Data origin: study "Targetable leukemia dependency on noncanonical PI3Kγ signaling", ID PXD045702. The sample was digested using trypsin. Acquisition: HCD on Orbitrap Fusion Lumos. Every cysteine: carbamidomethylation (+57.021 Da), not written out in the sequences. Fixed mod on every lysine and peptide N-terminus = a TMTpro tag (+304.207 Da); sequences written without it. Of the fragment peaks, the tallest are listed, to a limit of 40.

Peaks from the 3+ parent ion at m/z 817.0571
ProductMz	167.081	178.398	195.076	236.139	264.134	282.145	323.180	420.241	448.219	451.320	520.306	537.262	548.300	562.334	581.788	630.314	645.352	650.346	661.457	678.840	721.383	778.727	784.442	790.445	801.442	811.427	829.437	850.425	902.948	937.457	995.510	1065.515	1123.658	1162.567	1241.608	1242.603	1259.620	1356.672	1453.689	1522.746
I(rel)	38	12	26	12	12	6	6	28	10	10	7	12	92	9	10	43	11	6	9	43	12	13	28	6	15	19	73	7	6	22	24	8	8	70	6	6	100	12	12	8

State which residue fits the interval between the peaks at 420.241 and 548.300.
A difference of 128.059 is observed; it matches glutamine (Q), residue mass 128.059.

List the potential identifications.
DQPPSPS[Phospho]PPPQSEALSSTSR
Confidence: 0.95
Other contenders: n/a

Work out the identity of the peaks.
1259.62	y12
548.30	b2
829.44	b5
1162.57	y11
678.84	y13(2+)
630.31	y12(2+)
420.24	b1
995.51	b7-H3PO4
937.46	y9
811.43	b5-H2O
801.44	a5
1356.67	y13
264.13	internal PPS-H2O
537.26	y5
721.38	y7
645.35	b3
581.79	y11(2+)
1065.52	y10
1522.75	y15-H3PO4
520.31	a2
850.43	y8
1242.60	y12-NH3
282.15	internal PPS
650.35	y6
1241.61	y12-H2O

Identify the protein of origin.
Vacuolar fusion protein MON1 homolog B (MON1B, Q7L1V2), residues 55 to 74.

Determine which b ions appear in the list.
b1, b2, b3 and b5.

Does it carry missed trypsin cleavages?
No missed sites.

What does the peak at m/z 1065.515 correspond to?
For m/z 1065.515, the assignment is y10: the last 10 residues (QSEALSSTSR), charge 1+.